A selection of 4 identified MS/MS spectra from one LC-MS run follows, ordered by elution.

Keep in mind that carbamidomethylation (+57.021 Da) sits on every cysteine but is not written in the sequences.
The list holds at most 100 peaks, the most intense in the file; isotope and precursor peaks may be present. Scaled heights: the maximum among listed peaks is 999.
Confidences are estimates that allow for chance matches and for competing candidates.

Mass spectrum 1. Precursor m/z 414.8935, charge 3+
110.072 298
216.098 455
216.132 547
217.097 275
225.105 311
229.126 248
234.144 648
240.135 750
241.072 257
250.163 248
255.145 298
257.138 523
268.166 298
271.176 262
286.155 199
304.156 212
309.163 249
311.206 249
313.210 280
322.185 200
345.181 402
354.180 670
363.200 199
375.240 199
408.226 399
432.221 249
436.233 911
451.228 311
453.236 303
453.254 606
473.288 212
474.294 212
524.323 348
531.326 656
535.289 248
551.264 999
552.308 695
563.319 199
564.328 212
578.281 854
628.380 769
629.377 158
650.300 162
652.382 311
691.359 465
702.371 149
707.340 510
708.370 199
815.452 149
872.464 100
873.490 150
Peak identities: y2 at 234.14, y5 at 578.28, y6 at 691.36, b3 at 268.17, b5 at 453.25, b6 at 552.31, y2-H2O at 216.13, y3-H2O at 345.18, b6-NH3 at 535.29, a6 at 524.32, internal-PAA at 240.14, internal-PAAN at 354.18
Leading candidate: VPAANVLSQESK
Estimated confidence: 90%
Mass error: -2.3 ppm
Explained intensity: 35%
Protein: Isovaleryl-CoA dehydrogenase, mitochondrial (Ivd, Q9JHI5)
Taxon: Mus musculus

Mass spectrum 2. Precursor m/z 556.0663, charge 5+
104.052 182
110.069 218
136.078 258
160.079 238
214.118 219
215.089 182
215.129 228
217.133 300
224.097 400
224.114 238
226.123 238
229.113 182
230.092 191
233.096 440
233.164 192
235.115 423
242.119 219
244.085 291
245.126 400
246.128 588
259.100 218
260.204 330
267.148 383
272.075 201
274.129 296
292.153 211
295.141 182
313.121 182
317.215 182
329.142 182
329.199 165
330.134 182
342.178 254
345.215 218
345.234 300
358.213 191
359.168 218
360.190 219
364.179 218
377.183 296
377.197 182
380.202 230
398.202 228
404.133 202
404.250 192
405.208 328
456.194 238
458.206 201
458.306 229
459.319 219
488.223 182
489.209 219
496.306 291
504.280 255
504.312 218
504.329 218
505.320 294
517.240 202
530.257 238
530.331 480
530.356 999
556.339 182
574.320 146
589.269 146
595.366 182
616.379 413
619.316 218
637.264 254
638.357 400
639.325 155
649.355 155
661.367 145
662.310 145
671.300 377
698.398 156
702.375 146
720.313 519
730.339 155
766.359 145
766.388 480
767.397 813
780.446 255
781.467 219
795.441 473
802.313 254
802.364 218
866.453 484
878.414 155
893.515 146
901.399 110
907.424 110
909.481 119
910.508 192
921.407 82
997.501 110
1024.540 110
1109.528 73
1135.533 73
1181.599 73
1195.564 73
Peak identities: y4 at 504.31, y6 at 698.40, y7 at 795.44, y8 at 909.48, y9 at 1024.54, y9+++ at 342.18, b2 at 233.10, b6 at 637.26, b2-H2O at 215.09, b5-H2O at 456.19, b7-H2O at 720.31, immonium M at 104.05, immonium H at 110.07, immonium Y at 136.08
Leading candidate: MTPSGYTLDQCIQTGVDNPGHPFIK
Estimated confidence: 90%
Mass error: -1.6 ppm
Explained intensity: 15%
Protein: Creatine kinase S-type, mitochondrial (Ckmt2, Q6P8J7)
Taxon: Mus musculus

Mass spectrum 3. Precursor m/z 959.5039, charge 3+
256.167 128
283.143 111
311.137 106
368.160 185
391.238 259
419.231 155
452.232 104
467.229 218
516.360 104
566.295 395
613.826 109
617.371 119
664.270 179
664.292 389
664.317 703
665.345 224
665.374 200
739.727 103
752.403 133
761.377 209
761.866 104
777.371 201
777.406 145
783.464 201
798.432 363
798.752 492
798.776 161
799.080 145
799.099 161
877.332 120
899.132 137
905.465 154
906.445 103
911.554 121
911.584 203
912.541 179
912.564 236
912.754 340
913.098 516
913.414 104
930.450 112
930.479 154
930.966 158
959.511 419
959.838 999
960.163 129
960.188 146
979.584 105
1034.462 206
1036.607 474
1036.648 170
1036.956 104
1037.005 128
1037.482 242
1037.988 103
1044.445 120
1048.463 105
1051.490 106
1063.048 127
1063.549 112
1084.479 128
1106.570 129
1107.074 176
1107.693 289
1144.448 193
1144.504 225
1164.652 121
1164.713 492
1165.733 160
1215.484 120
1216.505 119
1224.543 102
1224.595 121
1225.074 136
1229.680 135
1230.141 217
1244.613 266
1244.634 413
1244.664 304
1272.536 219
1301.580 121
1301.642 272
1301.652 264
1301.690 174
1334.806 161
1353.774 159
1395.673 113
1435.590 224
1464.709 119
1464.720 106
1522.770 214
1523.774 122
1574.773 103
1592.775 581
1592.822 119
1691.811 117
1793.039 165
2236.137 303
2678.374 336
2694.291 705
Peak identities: y5 at 516.36, y9 at 911.55, y11 at 1107.69, y12 at 1164.71, y14 at 1334.81, y18 at 1793.04, y21++ at 1063.05, y22++ at 1106.57, y26 at 2678.37, b3 at 256.17, b4 at 419.23, b5 at 566.30, b6 at 665.37, b7 at 752.40, b10 at 1084.48, b13 at 1395.67, precursor+++ at 959.51, precursor+++ iso1 at 959.84, y21++ iso1 at 1063.55, y22++ iso1 at 1107.07
Leading candidate: VVGYFVSGCDPTIM[+15.9949]GIGPVPAINGALKK
Estimated confidence: 90%
Mass error: -2.7 ppm
Explained intensity: 23%
Protein: 3-ketoacyl-CoA thiolase, mitochondrial (Acaa2, Q8BWT1)
Taxon: Mus musculus

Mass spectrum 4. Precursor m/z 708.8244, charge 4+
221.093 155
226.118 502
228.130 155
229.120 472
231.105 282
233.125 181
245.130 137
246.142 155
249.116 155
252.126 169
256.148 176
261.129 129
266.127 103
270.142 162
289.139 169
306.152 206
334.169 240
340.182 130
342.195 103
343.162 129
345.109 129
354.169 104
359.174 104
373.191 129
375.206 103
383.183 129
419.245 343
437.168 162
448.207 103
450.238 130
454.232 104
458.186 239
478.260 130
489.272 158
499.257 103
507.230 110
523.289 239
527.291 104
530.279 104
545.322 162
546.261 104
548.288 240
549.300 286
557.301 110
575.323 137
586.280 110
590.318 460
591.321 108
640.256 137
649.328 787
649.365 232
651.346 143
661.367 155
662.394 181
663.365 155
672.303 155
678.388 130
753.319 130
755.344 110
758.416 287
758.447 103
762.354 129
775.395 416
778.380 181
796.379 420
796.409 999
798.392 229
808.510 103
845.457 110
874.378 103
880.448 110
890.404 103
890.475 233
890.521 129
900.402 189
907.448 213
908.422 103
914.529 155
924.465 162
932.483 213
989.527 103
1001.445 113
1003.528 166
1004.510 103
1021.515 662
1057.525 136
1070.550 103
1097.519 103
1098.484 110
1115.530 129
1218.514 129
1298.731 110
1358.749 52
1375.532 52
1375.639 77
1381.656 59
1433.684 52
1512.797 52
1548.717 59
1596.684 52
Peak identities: y3 at 419.25, y4 at 548.29, y5 at 649.33, y6 at 796.41, y7 at 924.47, y8 at 1021.52, y18++ at 1097.52, b2 at 229.12, b6 at 753.32, b7 at 900.40, b8 at 1001.45, b11 at 1375.64, y2-NH3 at 289.14, y4-H2O at 530.28, y6-H2O at 778.38, y7-NH3 at 907.45, y8-NH3 at 1004.51, b9-NH3 at 1098.48, internal-PQF at 373.19, internal-GYTD at 437.17
Leading candidate: LDWSHNFTNM[+15.9949]LGYTDPQFTELMR
Estimated confidence: 99%
Mass error: +0.1 ppm
Explained intensity: 31%

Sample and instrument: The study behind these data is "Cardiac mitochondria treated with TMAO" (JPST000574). The sample was taken from Mus musculus. The study asks whether trimethylamine N-oxide (TMAO), elevated when brown adipose tissue fails in heart failure, impairs cardiac mitochondria. Cardiac mitochondrial fractions from wild-type mice infused with TMAO or PBS were separated by SDS-PAGE; each lane was cut into 7 gel sections and each section digested and injected in duplicate. Recorded for this sample: run type: fraction series; material: cardiac mitochondria; extract: SDS-PAGE in-gel tryptic digest. Proteins were digested with trypsin. Acquisition was done on TripleTOF 5600.